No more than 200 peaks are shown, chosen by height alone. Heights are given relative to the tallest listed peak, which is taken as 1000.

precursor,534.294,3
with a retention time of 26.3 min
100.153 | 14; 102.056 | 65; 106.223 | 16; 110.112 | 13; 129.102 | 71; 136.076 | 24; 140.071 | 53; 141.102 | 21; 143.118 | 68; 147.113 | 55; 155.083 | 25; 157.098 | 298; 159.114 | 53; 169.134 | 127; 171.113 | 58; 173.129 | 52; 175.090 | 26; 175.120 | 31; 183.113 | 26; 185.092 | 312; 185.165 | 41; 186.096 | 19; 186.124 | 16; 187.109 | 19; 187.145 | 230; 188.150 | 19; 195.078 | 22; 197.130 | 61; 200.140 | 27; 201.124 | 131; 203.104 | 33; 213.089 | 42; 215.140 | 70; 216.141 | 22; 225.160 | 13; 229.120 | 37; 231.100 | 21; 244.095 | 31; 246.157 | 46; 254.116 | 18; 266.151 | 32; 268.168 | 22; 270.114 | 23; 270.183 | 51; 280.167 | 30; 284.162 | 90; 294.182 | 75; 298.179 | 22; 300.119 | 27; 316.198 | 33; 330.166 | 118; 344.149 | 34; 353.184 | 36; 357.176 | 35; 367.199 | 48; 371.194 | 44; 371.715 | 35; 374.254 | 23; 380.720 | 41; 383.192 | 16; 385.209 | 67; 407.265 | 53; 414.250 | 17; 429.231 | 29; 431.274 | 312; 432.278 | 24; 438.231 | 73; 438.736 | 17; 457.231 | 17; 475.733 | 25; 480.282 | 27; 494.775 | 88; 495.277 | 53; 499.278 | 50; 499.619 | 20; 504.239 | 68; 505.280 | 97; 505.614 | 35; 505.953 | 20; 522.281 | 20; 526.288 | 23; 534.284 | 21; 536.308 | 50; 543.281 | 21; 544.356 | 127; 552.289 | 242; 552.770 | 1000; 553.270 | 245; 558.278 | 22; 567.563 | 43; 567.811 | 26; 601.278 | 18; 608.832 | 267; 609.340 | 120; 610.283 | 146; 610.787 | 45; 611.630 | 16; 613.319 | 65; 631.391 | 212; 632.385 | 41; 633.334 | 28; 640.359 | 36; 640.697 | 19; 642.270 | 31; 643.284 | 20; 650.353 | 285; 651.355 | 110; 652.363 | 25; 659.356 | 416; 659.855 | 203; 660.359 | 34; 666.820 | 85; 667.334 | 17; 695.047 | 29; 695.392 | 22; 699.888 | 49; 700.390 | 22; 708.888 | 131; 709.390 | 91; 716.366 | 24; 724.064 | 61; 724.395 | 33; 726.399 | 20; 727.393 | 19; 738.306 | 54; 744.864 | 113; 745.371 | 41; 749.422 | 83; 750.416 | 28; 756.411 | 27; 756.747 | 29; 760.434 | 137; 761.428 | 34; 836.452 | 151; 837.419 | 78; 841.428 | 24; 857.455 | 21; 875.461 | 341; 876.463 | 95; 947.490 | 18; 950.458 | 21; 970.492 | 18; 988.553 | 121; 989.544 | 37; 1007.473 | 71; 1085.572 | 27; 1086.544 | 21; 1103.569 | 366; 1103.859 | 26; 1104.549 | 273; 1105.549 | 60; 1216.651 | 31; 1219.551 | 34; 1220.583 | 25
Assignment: SPVTIDIDESIGKAR (confidence 0.99)
Modifications: none
Molecular formula: C68H117N19O25
Explained intensity: 57%
From protein: CBS domain-containing protein (MMP1016, Q6LYH5)
Taxon: Methanococcus maripaludis
Neutral mass: 1599.860 Da
Stretches of unproven order: none
Peak identities: 659.356 = y12++; 1103.569 = y10; 875.461 = y8; 185.092 = b2; 431.274 = y4; 157.098 = a2; 650.353 = y12-H2O++; 608.832 = y11++; 552.289 = y10++; 187.145 = TI-CO internal; 631.391 = y6; 659.855 = y12++ iso1; 760.434 = y7; 201.124 = VT internal; 708.888 = y13++; 169.134 = PV-CO internal; 544.356 = y5; 988.553 = y9; 330.166 = TID internal; 505.280 = y14+++; 876.463 = y8 iso1; 709.390 = y13++ iso1; 284.162 = b3; 494.775 = y9++; 438.231 = y8++; 215.140 = TI internal; 143.118 = IG-CO internal; 385.209 = b4; 102.056 = imm E; 613.319 = b6; 197.130 = PV internal; 171.113 = IG internal; 495.277 = y9++ iso1; 173.129 = VT-CO internal; 699.888 = y13-H2O++; 367.199 = b4-H2O; 246.157 = y2; 380.720 = y7++; 229.120 = ID internal; 371.715 = y7-H2O++; 505.614 = y14+++ iso1; 660.359 = y12++ iso2; 316.198 = y6++; 266.151 = b3-H2O; 175.120 = y1; 1216.651 = y11; 280.167 = PVT-H2O internal; 429.231 = y8-H2O++; 200.140 = KA internal; 480.282 = b5-H2O; 1085.572 = y10-H2O; 183.113 = VT-H2O internal; 432.278 = y4 iso1; 841.428 = b8; 374.254 = y3; 526.288 = PVTID internal; 700.390 = y13-H2O++ iso1; 298.179 = PVT internal; 216.141 = TI internal iso1; 543.281 = y10-H2O++; 1086.544 = y10-NH3; 857.455 = y8-H2O; 726.399 = b7; 505.953 = y14+++ iso2; 188.150 = TI-CO internal iso1; 186.096 = b2 iso1; 438.736 = y8++ iso1; 457.231 = IDID internal; 414.250 = y4-NH3; 186.124 = GK internal

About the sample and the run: Species in the dataset: Nitratidesulfovibrio vulgaris str. Hildenborough and Methanococcus maripaludis S2. Peptides were generated by digestion with trypsin. Instrument = Orbitrap Exploris 480; fragmentation = HCD.